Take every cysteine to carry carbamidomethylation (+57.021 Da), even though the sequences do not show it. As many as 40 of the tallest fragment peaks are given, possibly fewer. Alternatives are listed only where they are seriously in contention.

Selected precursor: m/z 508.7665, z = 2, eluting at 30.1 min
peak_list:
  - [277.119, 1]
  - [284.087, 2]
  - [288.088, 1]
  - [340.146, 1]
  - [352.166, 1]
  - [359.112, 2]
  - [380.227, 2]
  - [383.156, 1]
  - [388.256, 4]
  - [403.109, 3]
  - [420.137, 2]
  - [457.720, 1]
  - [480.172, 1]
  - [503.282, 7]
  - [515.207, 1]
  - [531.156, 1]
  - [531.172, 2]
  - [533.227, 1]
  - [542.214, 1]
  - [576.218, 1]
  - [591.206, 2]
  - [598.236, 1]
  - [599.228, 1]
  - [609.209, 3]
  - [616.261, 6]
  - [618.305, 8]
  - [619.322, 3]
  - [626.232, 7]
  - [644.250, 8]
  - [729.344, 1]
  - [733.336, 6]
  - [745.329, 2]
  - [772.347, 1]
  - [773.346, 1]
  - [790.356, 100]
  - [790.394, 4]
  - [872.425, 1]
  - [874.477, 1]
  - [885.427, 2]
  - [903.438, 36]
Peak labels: y(3) (388.256), y(4) (503.282), y(5) (618.305), y(6) (733.336), y(7) (790.356), y(8) (903.438), y(7)-H2O (772.347), y(8)-H2O (885.427), internal GDDD (403.109)
Best hit: ILGDDDQLK [99%]
PTMs: none; Elemental formula: C43H73N11O17; Mass error: -0.1 ppm; Measured neutral mass: 1015.518 Da; Residues whose order the peaks leave open: Q7-K9

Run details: The sample is from Flavobacterium johnsoniae. Experimental condition: medium: CYE medium. Proteins were proteolysed with trypsin. What were the spectra measured on? timsTOF Pro.